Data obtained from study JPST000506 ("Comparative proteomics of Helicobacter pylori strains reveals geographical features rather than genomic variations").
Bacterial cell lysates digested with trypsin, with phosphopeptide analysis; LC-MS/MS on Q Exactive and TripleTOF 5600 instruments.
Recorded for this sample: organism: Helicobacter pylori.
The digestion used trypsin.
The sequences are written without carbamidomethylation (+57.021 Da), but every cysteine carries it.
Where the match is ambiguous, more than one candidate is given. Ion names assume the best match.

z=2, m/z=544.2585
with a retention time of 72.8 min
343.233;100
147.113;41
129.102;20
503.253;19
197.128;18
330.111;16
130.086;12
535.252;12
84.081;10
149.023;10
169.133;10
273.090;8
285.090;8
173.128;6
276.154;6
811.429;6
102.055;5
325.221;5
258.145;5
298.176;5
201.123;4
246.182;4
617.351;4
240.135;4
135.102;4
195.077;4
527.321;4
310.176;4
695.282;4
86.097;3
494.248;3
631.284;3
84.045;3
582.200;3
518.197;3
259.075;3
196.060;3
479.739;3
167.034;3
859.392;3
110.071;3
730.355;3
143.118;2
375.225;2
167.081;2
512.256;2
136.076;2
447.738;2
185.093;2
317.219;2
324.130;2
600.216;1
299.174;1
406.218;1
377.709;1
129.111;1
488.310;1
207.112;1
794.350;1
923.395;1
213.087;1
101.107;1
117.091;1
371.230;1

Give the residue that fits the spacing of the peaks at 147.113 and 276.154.
The spacing of 129.041 matches glutamate (E), whose residue mass is 129.043.

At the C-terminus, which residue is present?
Lysine, written K.

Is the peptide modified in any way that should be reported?
Yes, the peptide carries oxidation on M2.

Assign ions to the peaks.
147.11: y1, 276.15: y2, 375.23: y3, 488.31: y4, 617.35: y5, 377.71: y6 2+, 811.43: y7, 406.22: y7 2+, 479.74: y8 2+, 600.22: b5, 129.10: y1-H2O, 130.09: y1-NH3, 258.15: y2-H2O, 447.74: y8-CH4SO 2+, 213.09: b2-CH4SO, 259.08: b2-H2O, 582.20: b5-H2O, 695.28: b6-H2O, 794.35: b7-H2O, 923.40: b8-H2O, 102.06: a1, 512.26: precursor-CH4SO 2+, 535.25: precursor-H2O 2+, 324.13: int GHE, 84.05: imm. E-H2O, 84.08: imm. K-NH3, 86.10: imm. L/I, 101.11: imm. K, 110.07: imm. H

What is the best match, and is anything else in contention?
EM[+15.9949]GHEIVEK - very high

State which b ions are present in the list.
b5.

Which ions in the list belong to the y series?
y1, y2, y3, y4, y5, y6, y7 and y8.

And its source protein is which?
Glutamyl-tRNA(Gln) amidotransferase subunit A (gatA, P56114, Helicobacter pylori), residues 261 to 269.

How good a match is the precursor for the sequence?
Since the calculated m/z is 544.2581, the error works out to +0.8 ppm.